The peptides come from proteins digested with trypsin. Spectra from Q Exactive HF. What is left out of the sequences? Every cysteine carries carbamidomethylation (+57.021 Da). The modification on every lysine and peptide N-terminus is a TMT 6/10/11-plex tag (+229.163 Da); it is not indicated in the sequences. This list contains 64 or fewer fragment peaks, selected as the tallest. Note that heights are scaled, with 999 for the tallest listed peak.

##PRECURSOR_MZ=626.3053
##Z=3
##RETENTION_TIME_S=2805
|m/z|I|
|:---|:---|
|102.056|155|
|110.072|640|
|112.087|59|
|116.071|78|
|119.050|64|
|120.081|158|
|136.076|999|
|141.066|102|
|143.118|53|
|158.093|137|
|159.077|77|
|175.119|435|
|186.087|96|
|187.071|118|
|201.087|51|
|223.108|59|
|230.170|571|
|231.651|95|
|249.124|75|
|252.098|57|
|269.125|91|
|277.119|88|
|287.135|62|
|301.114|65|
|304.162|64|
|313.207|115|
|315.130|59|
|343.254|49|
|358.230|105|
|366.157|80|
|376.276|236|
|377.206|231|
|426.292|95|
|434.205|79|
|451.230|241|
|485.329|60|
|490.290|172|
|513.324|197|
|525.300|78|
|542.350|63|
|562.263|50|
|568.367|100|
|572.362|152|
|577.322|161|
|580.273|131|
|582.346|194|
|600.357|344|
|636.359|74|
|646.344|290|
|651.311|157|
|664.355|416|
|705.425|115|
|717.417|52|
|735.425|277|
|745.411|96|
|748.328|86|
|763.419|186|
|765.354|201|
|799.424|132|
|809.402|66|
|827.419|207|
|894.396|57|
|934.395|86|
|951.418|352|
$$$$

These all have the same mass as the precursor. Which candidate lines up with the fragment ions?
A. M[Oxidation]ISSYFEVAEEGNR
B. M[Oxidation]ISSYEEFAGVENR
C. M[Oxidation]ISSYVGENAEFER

Pick C, M[Oxidation]ISSYVGENAEFER.

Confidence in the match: 99%
Fragment matches: 136.076 Y immonium | 230.170 intact tag | 175.119 y1 | 664.355 b4 | 951.418 y8 | 600.357 b4-CH4SO | 646.344 b4-H2O | 451.230 y3 | 377.206 b1 | 827.419 b5 | 765.354 y6 | 513.324 b3-CH4SO | 763.419 b5-CH4SO | 490.290 b2 | 577.322 b3 | 120.081 F immonium | 651.311 y5 | 102.056 E immonium | 158.093 y1-NH3 | 799.424 a5 | 580.273 y4 | 187.071 internal GE | 186.087 internal NA | 426.292 b2-CH4SO | 277.119 internal EF | 934.395 y8-NH3 | 748.328 y6-NH3 | 434.205 y3-NH3 | 159.077 internal GE-CO | 249.124 internal EF-CO | 636.359 a4 | 809.402 b5-H2O | 301.114 internal GEN | 304.162 y2 | 287.135 y2-NH3 | 112.087 R-NH3 immonium | 315.130 internal ENA | 894.396 y7 | 201.087 internal AE | 562.263 y4-H2O